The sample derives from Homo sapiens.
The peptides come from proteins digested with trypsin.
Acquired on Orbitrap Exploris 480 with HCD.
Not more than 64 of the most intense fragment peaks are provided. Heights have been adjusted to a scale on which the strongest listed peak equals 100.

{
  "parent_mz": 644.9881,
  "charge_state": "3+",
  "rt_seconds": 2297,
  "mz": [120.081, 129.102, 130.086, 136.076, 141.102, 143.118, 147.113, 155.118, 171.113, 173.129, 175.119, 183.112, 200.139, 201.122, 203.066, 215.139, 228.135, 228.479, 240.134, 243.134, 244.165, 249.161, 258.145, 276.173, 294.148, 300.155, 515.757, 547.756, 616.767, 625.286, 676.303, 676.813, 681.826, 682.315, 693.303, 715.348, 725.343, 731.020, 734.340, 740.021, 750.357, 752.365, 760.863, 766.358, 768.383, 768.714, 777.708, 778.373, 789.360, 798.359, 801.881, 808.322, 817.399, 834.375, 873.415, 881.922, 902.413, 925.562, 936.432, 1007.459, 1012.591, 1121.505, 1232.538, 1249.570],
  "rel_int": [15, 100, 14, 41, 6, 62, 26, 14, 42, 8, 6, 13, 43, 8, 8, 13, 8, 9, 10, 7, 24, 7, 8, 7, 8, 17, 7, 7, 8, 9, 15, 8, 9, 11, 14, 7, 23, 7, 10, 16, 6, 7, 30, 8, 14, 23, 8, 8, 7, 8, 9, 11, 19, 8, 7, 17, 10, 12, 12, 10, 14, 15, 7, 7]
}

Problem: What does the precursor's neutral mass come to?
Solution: Mass (neutral) 1931.942 Da, computed as (m/z − 1.00728) × 3.

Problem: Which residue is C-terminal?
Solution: Residue: lysine (K).

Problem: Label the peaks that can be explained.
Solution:
129.102	y(1)-H2O
130.086	y(1)-NH3
143.118	a(2)
147.113	y(1)
171.113	b(2)
258.145	y(2)-H2O
300.155	b(3)
616.767	y(12)-NH3^2
625.286	y(12)^2
681.826	y(13)^2
693.303	y(7)
725.343	y(14)^2
760.863	y(15)^2
808.322	y(8)
817.399	y(16)^2
873.415	y(17)-NH3^2
881.922	y(17)^2
936.432	y(9)
1007.459	y(10)
1121.505	y(11)
1232.538	y(12)-NH3
1249.570	y(12)

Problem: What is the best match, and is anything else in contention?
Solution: AVELASLQNAKDGSGSEEK 0.99

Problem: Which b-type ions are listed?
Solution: b2 and b3.

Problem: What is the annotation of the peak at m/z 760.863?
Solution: m/z 760.863 is due to y(15)^2, that is, the last 15 residues (ASLQNAKDGSGSEEK), charge 2+.